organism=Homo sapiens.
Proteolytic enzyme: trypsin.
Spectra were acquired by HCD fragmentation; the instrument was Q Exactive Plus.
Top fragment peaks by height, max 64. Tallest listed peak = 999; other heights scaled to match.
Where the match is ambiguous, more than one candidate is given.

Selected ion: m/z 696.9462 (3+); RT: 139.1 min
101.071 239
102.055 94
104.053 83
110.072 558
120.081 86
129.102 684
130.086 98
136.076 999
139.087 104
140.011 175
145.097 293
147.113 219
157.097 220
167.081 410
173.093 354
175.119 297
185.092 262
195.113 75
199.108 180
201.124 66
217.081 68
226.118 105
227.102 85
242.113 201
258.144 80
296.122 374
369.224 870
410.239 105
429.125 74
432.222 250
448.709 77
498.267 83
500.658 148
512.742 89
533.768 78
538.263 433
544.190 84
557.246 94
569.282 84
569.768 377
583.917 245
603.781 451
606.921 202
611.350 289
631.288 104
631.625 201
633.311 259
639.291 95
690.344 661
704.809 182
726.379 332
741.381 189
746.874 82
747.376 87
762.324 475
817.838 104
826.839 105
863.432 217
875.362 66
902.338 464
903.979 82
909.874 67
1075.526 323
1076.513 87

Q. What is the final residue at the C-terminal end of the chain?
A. Arginine, R.

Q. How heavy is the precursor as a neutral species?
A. 2087.817 Da, found by subtracting 1.00728 from the m/z and multiplying the difference by 3.

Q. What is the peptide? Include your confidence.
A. TAS[Phospho]PEDSDMPDHDLEPPR
Certainty: near certain

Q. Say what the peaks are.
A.
* 102.055 = immonium E
* 104.053 = immonium M
* 110.072 = immonium H
* 145.097 = a2
* 173.093 = b2
* 175.119 = y1
* 195.113 = int PP
* 199.108 = int PE-CO
* 227.102 = int PE
* 242.113 = b3-H3PO4
* 369.224 = y3
* 432.222 = y7²⁺
* 498.267 = y4
* 538.263 = y9²⁺
* 544.190 = int PEDSD
* 583.917 = y15³⁺
* 603.781 = y10²⁺
* 611.350 = y5
* 704.809 = y12²⁺
* 726.379 = y6
* 762.324 = y13²⁺
* 817.838 = y14-H2O²⁺
* 826.839 = y14²⁺
* 863.432 = y7
* 875.362 = y15²⁺
* 909.874 = y16-H3PO4²⁺
* 1075.526 = y9